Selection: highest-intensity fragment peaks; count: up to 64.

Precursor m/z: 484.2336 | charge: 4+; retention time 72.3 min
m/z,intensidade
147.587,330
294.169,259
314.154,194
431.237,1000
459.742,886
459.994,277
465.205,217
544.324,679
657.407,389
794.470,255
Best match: RHS(ph)GDQEHLHLLQQR
Assignment confidence: fairly high
Mods: phosphorylation on S3
Mass error: -0.8 ppm
Share of listed intensity explained: 96%
Protein: RAVE complex protein Rav1 C-terminal domain-containing protein (rbc-1, A0A4V0IKJ4)
Organism: Caenorhabditis elegans
Neutral mass: 1932.905 Da
Residues whose order the peaks leave open: R1-H2, S3-L9, Q13-R15
Fragment ions: 431.24 [y3], 459.74 [prec-H3PO4++++], 544.32 [y4], 657.41 [y5], 147.59 [b2++], 459.99 [prec-H3PO4++++ M+1], 294.17 [b2], 794.47 [y6], 465.21 [b8-H3PO4++]

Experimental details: Sample source (organism): Caenorhabditis elegans. The sample: material: whole animals, neuronal proteins labelled by TurboID; genotype: pan-neuronal pkc-1(A160E) gain of function; pan-neuronal TurboID; time: young adult; extract: streptavidin-enriched proteins, phosphopeptides. The enzyme used for digestion was trypsin. Instrument used: Q Exactive HF. Fragmentation used: HCD.